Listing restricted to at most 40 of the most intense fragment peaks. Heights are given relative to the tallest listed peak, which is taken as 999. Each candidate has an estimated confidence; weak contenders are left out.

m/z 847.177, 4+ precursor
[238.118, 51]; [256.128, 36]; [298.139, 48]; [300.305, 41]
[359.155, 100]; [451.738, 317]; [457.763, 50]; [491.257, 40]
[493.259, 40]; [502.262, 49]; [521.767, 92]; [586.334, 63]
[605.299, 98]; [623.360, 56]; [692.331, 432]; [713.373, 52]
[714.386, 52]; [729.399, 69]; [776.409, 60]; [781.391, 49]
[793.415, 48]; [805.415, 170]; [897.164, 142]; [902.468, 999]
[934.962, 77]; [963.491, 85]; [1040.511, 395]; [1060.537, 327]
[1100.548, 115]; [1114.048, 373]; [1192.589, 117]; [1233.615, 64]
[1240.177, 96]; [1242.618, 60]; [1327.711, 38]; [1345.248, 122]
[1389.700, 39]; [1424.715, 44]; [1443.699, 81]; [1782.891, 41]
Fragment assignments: {"491.257": "y4+", "605.299": "y5+", "692.331": "y6+", "805.415": "y7+", "902.468": "y8+", "451.738": "y8++", "502.262": "y9++", "1060.537": "y10+", "359.155": "b3+", "1443.699": "b13+", "1782.891": "b16+", "1040.511": "b19++", "1114.048": "b20++", "1242.618": "b23++", "493.259": "y9-H2O++", "521.767": "y10-H2O++", "963.491": "y18-NH3++", "1233.615": "b23-H2O++", "238.118": "internal GTP-H2O", "256.128": "internal GTP", "298.139": "internal PEA"}
Top hit: TEQPSPVVHSFPHPELPEAFVGTPISNTSQR (0.90)
Modifications: none
Molecular formula: C151H229N41O48
Calculated mass: 3384.6739 Da
Share of listed intensity explained: 75%
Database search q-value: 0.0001
Source protein: Protein ELYS (Ahctf1, Q8CJF7)
Position in protein: 1083-1113
Observed mass: 3384.679 Da
Order taken from the database: T1-Q3, P4-H13, P14-L16, P17-A19, T28-R31

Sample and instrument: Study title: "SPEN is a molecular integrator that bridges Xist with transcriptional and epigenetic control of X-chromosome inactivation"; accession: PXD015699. This one is from Mus musculus. Sample conditions: material: nuclear extract; extract: GFP-trap immunoprecipitate. Enzyme: trypsin. Mass spectrometer: Q Exactive HF-X. Fragmentation method: HCD.